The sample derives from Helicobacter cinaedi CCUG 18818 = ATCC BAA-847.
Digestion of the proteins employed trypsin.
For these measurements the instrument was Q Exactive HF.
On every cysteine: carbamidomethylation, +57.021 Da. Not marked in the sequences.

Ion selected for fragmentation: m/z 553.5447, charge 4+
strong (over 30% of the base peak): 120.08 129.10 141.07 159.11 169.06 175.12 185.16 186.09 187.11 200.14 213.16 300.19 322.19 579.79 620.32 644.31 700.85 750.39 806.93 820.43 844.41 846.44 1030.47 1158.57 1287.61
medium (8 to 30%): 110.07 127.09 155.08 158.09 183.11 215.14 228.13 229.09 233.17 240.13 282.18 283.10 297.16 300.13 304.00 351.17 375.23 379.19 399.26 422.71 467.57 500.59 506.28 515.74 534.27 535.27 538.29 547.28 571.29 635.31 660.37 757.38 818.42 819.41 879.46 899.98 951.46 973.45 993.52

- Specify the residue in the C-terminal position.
  The residue is arginine (R).

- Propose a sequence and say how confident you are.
  - ANNLSVLVLEKGESHNMSIR | 0.99

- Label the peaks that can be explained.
  175.12 (y1), 375.23 (y3), 506.28 (y4), 620.32 (y5), 757.38 (y6), 379.19 (y6(2+)), 844.41 (y7), 422.71 (y7(2+)), 973.45 (y8), 1030.47 (y9), 515.74 (y9(2+)), 1158.57 (y10), 579.79 (y10(2+)), 1287.61 (y11), 644.31 (y11(2+)), 700.85 (y12(2+)), 467.57 (y12(3+)), 750.39 (y13(2+)), 500.59 (y13(3+)), 806.93 (y14(2+)), 538.29 (y14(3+)), 899.98 (y16(2+)), 186.09 (b2), 300.13 (b3), 635.31 (y11-H2O(2+)), 169.06 (b2-NH3), 283.10 (b3-NH3), 158.09 (a2), 159.11 (int. SV-CO), 185.16 (int. VL-CO), 187.11 (int. SV), 200.14 (int. NL-CO), 213.16 (int. VL), 228.13 (int. NL), 229.09 (int. NN), 282.18 (int. LSV-H2O), 300.19 (int. LSV), 399.26 (int. SVLV), 110.07 (imm H)

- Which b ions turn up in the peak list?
  b2 and b3.

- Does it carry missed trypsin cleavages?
  missed=1; after K11.

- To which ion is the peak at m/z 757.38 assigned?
  The ion y6 accounts for m/z 757.38: the last 6 residues (HNMSIR), charge 1+.